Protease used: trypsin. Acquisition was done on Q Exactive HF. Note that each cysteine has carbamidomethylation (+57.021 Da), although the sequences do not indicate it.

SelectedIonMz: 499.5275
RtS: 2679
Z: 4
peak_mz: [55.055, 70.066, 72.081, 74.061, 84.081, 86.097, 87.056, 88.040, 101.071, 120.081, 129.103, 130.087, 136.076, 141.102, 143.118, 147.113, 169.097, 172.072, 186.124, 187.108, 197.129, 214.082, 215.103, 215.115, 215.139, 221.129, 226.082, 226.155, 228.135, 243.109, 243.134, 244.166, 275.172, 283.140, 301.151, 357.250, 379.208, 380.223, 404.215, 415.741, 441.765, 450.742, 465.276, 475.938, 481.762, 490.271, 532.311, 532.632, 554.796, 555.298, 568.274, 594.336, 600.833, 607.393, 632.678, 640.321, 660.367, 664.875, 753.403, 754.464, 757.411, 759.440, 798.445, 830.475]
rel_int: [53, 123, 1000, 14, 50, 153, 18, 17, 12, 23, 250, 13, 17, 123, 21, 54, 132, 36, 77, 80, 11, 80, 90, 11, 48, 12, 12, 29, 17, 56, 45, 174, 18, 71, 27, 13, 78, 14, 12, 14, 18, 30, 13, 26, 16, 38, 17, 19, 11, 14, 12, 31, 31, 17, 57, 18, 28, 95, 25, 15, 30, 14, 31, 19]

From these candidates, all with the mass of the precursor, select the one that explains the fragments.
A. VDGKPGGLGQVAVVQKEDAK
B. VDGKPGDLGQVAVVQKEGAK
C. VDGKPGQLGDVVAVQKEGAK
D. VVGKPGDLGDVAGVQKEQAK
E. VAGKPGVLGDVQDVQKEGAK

Select C (VDGKPGQLGDVVAVQKEGAK).

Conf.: 99%
Identified fragments:
* 72.081 = imm V
* 129.103 = y1-H2O
* 86.097 = imm L/I
* 70.066 = imm P
* 215.103 = b2
* 187.108 = a2
* 186.124 = GK internal
* 283.140 = PGQ internal
* 632.678 = y19+++
* 147.113 = y1
* 84.081 = imm K-NH3
* 594.336 = y18+++
* 798.445 = y16++
* 600.833 = y12++
* 226.155 = KP internal
* 660.367 = y6
* 301.151 = DGK internal
* 830.475 = y8
* 532.632 = y16+++
* 275.172 = y3
* 532.311 = y5
* 88.040 = imm D
* 228.135 = VQ internal
* 74.061 = y1++
* 415.741 = y8++
* 759.440 = y7
* 380.223 = y7++
* 130.087 = y1-NH3
* 465.276 = y9++
* 568.274 = PGQLGD internal
* 101.071 = imm Q
* 404.215 = y4
Further peaks fit a co-eluting peptide: NGAFHIIPK (2+), giving b2 172.072, b3 243.109, y2 244.166, y3 357.250, y5 607.393, b6 640.321, b7 753.403, y6 754.464